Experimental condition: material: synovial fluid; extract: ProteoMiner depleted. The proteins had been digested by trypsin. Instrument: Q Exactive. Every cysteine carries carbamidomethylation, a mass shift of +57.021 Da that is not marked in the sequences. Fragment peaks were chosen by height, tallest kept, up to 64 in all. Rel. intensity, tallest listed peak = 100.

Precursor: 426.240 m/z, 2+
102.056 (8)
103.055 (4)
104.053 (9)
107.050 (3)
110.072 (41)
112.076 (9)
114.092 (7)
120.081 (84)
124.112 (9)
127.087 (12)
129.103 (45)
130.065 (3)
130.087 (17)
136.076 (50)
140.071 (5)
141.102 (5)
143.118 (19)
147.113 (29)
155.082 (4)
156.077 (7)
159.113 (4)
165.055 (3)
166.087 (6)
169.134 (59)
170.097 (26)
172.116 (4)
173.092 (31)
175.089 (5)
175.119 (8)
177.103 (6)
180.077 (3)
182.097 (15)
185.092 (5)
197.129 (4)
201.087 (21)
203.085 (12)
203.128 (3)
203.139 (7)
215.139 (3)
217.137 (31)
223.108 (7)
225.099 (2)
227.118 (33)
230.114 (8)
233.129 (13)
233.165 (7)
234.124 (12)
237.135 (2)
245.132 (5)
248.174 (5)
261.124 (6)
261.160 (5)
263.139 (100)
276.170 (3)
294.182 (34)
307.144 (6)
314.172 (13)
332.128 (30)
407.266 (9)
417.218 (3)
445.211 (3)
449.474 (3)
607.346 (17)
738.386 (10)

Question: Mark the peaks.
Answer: 147.11: y1; 294.18: y2; 407.27: y3; 607.35: y5; 738.39: y6; 245.13: b2; 445.21: b4; 129.10: y1-H2O; 130.09: y1-NH3; 276.17: y2-H2O; 217.14: a2; 417.22: a4; 314.17: internal AEI; 332.13: internal MAE; 102.06: Imm-E; 104.05: Imm-M; 120.08: Imm-F

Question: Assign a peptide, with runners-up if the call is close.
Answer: IMAEIFK
ID confidence: 95%
Competing matches: none found

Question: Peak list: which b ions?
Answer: b2 and b4.

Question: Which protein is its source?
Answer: Cathepsin B (CTSB, A0A3Q2LB56), residues 284 to 290.